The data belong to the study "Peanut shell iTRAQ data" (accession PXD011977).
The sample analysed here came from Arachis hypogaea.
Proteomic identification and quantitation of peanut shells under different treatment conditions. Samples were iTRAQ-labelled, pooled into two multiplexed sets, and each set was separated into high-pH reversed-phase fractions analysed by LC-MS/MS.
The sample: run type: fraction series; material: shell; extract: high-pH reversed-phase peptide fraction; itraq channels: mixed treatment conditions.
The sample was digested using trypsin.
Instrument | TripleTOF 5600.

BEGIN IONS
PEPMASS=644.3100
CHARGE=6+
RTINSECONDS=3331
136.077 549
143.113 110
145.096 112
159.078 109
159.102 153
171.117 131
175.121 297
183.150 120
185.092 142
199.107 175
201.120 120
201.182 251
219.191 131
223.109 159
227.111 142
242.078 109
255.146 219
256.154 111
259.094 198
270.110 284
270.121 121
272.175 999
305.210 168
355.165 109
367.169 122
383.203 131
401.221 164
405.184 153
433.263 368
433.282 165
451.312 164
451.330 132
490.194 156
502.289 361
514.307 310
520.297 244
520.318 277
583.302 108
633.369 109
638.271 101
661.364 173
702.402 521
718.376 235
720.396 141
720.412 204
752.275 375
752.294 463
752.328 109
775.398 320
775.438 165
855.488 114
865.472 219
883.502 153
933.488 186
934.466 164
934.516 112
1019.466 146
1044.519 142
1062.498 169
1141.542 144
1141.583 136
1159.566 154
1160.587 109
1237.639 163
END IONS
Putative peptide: [+304.2054]-QSLSYLDGSLPGDYGFDPLGLSDPEGTGGFIEPR 90%
Modifications: an iTRAQ 8-plex tag on the N-terminus; Molecular formula: C166[13C]7H258N41[15N]O58; Theoretical neutral mass: 3859.8735 Da; Precursor error: -14.8 ppm; Matched intensity: 52%; Bond coverage: 13 of 33; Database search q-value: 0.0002; Protein match: Chlorophyll a-b binding protein, chloroplastic (Ahy_A07g031002, A0A445C2K4); Taxon: Arachis hypogaea; Precursor neutral mass: 3859.816 Da; Stretches of unproven order: L3-S4, Y5-D23, G26-T27
Assignments: Imm-Y = 136.077, y1 = 175.121, y2-NH3 = 255.146, y2 = 272.175, tag ion = 305.210, y3-H2O = 383.203, y3 = 401.221, b1 = 433.263, int PGDYG = 490.194, b2-H2O = 502.289, y4 = 514.307, b2 = 520.297, int PLGLSD = 583.302, y5 = 661.364, b4-H2O = 702.402, y6 = 718.376, b4 = 720.412, y7 = 775.398, b5-H2O = 865.472, y9 = 933.488, y10-H2O = 1044.519, y10 = 1062.498, y11-H2O = 1141.583, y11 = 1159.566, b9-H2O = 1237.639